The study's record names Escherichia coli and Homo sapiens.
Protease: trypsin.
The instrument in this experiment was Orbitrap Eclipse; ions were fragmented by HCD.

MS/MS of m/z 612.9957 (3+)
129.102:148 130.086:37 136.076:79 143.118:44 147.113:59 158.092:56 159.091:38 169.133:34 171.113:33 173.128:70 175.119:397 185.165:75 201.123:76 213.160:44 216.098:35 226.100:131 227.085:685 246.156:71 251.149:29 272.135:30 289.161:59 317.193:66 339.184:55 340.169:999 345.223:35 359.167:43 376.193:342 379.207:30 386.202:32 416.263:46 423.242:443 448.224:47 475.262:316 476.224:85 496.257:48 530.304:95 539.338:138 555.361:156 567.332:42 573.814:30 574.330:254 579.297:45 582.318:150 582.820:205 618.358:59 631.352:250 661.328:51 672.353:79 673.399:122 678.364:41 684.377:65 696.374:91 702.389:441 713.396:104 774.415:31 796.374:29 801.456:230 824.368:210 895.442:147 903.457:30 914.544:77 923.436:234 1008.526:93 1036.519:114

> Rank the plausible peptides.
GFRN[Deamidated]GSFGVLVATNVAAR
How sure: highly likely, 95%

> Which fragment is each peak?
158.092 [y1-NH3]; 175.119 [y1]; 246.156 [y2]; 317.193 [y3]; 386.202 [internal VATN]; 416.263 [y4]; 476.224 [b4]; 530.304 [y5]; 631.352 [y6]; 684.377 [y7-H2O]; 702.389 [y7]; 796.374 [a8]; 801.456 [y8]; 824.368 [b8]; 895.442 [a9]; 914.544 [y9]; 923.436 [b9]; 1008.526 [a10]; 1036.519 [b10]

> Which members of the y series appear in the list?
y1, y2, y3, y4, y5, y6, y7, y8 and y9.

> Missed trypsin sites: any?
Missed cleavage count: 1; located after R3.

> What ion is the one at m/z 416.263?
The annotation at m/z 416.263 is y4, which stands for the last 4 residues (VAAR), charge 1+.

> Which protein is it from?
Nucleolar RNA helicase 2 (DDX21, Q9NR30, Homo sapiens), residues 482 to 499.